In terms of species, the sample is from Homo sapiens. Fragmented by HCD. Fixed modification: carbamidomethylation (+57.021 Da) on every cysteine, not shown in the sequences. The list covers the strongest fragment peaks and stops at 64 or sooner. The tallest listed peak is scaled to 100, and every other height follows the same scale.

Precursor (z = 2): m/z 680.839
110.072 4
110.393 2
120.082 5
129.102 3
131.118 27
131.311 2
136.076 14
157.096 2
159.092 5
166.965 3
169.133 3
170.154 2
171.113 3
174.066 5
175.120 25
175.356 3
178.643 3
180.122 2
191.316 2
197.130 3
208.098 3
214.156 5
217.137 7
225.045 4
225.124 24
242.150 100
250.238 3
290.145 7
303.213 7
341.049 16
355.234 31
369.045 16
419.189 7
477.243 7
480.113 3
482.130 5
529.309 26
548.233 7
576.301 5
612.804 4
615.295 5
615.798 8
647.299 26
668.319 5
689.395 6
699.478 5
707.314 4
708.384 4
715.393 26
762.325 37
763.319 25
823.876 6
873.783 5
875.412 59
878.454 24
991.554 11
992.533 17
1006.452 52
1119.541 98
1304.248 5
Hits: {"LQLMLDVEEDR": "99%"}
Formula: C57H97N15O21S
Theoretical neutral mass: 1359.6704 Da
Backbone bonds with an ion: 9 of 10
From protein: Receptor-type tyrosine-protein phosphatase R (PTPRR, Q15256)
Position in protein: 565-575
Organism: Homo sapiens
Precursor neutral mass: 1359.663 Da
Identified fragments:
ion	m/z
y1+	175.120
a2+	214.156
b2-NH3+	225.124
b2+	242.150
y2+	290.145
b3+	355.234
y3+	419.189
y4+	548.233
y10-H2O++	615.295
y5+	647.299
y6+	762.325
y7+	875.412
y8+	1006.452
y9+	1119.541